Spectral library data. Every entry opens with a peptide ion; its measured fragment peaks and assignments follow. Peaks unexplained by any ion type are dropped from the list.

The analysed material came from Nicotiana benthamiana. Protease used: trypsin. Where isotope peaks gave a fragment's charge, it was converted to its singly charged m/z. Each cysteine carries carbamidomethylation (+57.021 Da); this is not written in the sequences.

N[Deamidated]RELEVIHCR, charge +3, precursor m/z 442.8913
102.0548 19 immonium E
110.0712 23 immonium H
175.1188 23 y1
236.6077 39 y3++
335.1496 24 y2
472.2079 100 y3
514.2603 13 b4
585.2917 67 y4
643.3044 62 b5
684.3608 18 y5
742.3735 45 b6
Reliability: 95%

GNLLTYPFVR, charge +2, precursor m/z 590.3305
120.0807 14 immonium F
136.0757 7 immonium Y
155.0450 6 b2-NH3
172.0715 50 b2
175.1188 11 y1
187.1439 3 LT-CO internal
199.1804 7 LL-CO internal
215.1392 3 LT internal
227.1752 3 LL internal
257.1602 13 a3
268.1290 2 b3-NH3
285.1557 36 b3
501.2822 6 y4-NH3
518.3085 35 y4
681.3719 31 y5
782.4195 100 y6
877.4922 7 y7-H2O
895.5034 53 y7
990.5780 2 y8-H2O
1008.5874 8 y8
Reliability: 99%

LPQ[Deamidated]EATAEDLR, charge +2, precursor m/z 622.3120
175.1188 29 y1
183.1492 15 a2
211.1438 13 b2
288.2030 46 y2
356.1442 11 PQ[Deamidated]E internal
427.1834 9 PQ[Deamidated]EA internal
603.3111 16 y5
704.3552 20 y6
775.3929 26 y7
904.4359 38 y8
1033.4789 44 y9
1112.5197 11 y10-H2O
1130.5315 100 y10
Reliability: 99%

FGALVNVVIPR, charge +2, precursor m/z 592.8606
120.0806 53 immonium F
175.1188 16 y1
205.0970 33 b2
272.1715 24 y2
276.1341 59 b3
361.2233 15 a4
385.2555 14 y3
389.2182 14 b4
484.3236 36 y4
583.3920 20 y5
697.4348 100 y6
796.5029 79 y7
909.5871 25 y8
1037.6469 14 y10
Reliability: 99%